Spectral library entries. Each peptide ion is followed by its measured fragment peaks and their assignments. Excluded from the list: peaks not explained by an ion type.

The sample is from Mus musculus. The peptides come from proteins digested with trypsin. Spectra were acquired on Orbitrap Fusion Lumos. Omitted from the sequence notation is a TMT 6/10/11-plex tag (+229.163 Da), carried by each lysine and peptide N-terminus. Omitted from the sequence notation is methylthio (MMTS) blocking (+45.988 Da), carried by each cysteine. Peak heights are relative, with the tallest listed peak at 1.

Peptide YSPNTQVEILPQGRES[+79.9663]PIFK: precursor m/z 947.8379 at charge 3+
230.170 / 1.00 <whole tag>
365.238 / 0.19 <a1>
376.276 / 0.30 <y1>
393.233 / 0.41 <b1>
441.209 / 0.06 <PNTQ internal>
452.271 / 0.10 <a2>
480.265 / 0.44 <b2>
523.344 / 0.29 <y2>
636.428 / 0.06 <y3>
691.361 / 0.12 <b4>
733.481 / 0.85 <y4>
792.411 / 0.08 <b5>
906.997 / 0.07 <b14^2>
907.494 / 0.12 <b14^2 isotope>
915.177 / 0.64 <prec-H3PO4^3>
920.467 / 0.23 <b6>
931.547 / 0.07 <y6-H3PO4>
971.514 / 0.07 <b15^2>
972.016 / 0.09 <b15^2 isotope>
1006.025 / 0.44 <b16-H3PO4^2>
1006.526 / 0.78 <b16-H3PO4^2 isotope>
1019.537 / 0.13 <b7>
1132.633 / 0.10 <y18-H3PO4^2>
1133.135 / 0.20 <y18-H3PO4^2 isotope>
1148.578 / 0.32 <b8>
1261.663 / 0.18 <b9>
1369.778 / 0.17 <y10-H3PO4>
1374.745 / 0.20 <b10>
1482.863 / 0.06 <y11-H3PO4>
Estimated probability: 99%

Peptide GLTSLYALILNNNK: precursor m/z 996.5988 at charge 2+
136.075 / 0.07 <imm Y>
215.139 / 0.05 <LT internal>
230.170 / 1.00 <whole tag>
235.108 / 0.07 <YA internal>
287.192 / 0.19 <b1>
372.281 / 0.15 <a2>
376.275 / 0.38 <y1>
400.276 / 0.20 <b2>
473.328 / 0.09 <a3>
490.318 / 0.12 <y2>
501.323 / 0.20 <b3>
560.360 / 0.08 <a4>
570.345 / 0.08 <b4-H2O>
588.355 / 0.32 <b4>
604.361 / 0.14 <y3>
673.445 / 0.16 <a5>
683.429 / 0.06 <b5-H2O>
701.440 / 0.33 <b5>
718.404 / 0.26 <y4>
814.459 / 0.05 <y5-NH3>
831.488 / 0.30 <y5>
836.505 / 0.06 <a6>
864.502 / 0.34 <b6>
935.540 / 0.43 <b7>
944.572 / 0.15 <y6>
988.093 / 0.08 <prec-NH3^2>
1048.623 / 0.30 <b8>
1057.655 / 0.10 <y7>
1058.657 / 0.10 <y7 isotope>
1128.694 / 0.14 <y8>
1129.696 / 0.16 <y8 isotope>
1161.707 / 0.18 <b9>
1291.753 / 0.06 <y9>
Estimated probability: 99%